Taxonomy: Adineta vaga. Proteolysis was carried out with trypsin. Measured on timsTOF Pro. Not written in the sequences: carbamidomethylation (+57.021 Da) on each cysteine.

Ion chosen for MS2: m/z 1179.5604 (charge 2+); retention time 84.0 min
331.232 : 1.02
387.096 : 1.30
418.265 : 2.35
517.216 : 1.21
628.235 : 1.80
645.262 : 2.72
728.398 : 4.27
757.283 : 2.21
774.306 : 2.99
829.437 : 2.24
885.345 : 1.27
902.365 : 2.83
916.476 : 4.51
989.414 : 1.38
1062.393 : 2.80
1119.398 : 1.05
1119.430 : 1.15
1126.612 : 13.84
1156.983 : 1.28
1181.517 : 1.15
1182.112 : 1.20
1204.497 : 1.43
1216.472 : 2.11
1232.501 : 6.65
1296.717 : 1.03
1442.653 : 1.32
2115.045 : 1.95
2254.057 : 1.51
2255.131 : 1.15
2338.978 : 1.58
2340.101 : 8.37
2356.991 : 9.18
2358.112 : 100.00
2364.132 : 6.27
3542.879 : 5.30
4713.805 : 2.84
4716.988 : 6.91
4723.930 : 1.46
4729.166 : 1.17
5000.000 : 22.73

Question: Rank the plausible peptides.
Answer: QDCLQEQCGLPISTYFSALK
How sure: almost certain, 99%

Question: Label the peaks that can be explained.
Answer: 331.232 [y3] | 418.265 [y4] | 728.398 [y6] | 829.437 [y7] | 916.476 [y8] | 1126.612 [y10] | 1296.717 [y12] | 2115.045 [y18] | 645.262 [b5] | 774.306 [b6] | 902.365 [b7] | 1062.393 [b8] | 1119.430 [b9] | 1232.501 [b10] | 1442.653 [b12] | 387.096 [b3-NH3] | 628.235 [b5-NH3] | 757.283 [b6-NH3] | 885.345 [b7-NH3] | 2358.112 [p]

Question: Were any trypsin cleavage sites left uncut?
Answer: It has none.

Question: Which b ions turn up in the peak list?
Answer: b5, b6, b7, b8, b9, b10 and b12.

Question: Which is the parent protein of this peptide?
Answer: Probable glycerol kinase (XAT740_LOCUS10745, A0A814D8P3, Adineta ricciae), residues 135 to 154 (not unique: other genes encoding it, 1).